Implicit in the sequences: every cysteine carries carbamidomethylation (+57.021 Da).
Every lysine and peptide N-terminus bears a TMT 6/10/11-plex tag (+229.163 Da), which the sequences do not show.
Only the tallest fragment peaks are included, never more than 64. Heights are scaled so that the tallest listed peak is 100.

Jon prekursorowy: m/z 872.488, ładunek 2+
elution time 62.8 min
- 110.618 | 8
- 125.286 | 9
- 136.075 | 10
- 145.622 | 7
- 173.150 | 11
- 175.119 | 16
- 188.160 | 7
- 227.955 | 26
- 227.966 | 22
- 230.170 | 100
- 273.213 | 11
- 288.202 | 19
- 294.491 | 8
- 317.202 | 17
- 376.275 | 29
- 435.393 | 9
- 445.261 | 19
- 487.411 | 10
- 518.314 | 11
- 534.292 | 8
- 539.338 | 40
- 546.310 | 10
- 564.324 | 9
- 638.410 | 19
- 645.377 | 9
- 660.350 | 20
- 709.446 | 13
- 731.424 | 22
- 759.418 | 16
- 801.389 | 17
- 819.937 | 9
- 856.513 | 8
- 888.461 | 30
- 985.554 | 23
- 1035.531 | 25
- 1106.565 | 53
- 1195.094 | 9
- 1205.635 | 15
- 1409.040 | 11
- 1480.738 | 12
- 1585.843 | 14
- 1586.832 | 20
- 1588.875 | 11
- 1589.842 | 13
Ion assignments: imm(Y) = 136.075 | intact tag = 230.170 | b1 = 317.202 | y1 = 376.275 | b2 = 445.261 | a3 = 518.314 | y2 = 539.338 | b3 = 546.310 | y3 = 638.410 | b5 = 660.350 | y4 = 709.446 | a6 = 731.424 | b6 = 759.418 | y5 = 856.513 | b7 = 888.461 | y6 = 985.554 | b8 = 1035.531 | b9 = 1106.565 | b10 = 1205.635
Peptide call: SQTGGVEFAVYK
ID confidence: high, 99%
Mods: only the fixed ones
Molecular formula: C74[13C]8H128N16[15N]2O23
Theoretical neutral mass: 1742.9609 Da
Bonds covered: 10 of 11
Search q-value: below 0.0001
Measured neutral mass: 1742.961 Da
Order taken from the database: none

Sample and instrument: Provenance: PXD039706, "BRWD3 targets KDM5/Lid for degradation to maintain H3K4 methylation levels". The sample was taken from Drosophila melanogaster. The sample: material: embryos; time: 18-24 h after egg laying; extract: anti-HA immunoprecipitation; mixed conditions: BRWD3-HA IP and Oregon-R control IP, 3 replicates each. Protein digestion was performed with trypsin. The measurements used Orbitrap Fusion as the mass spectrometer and HCD for fragmentation.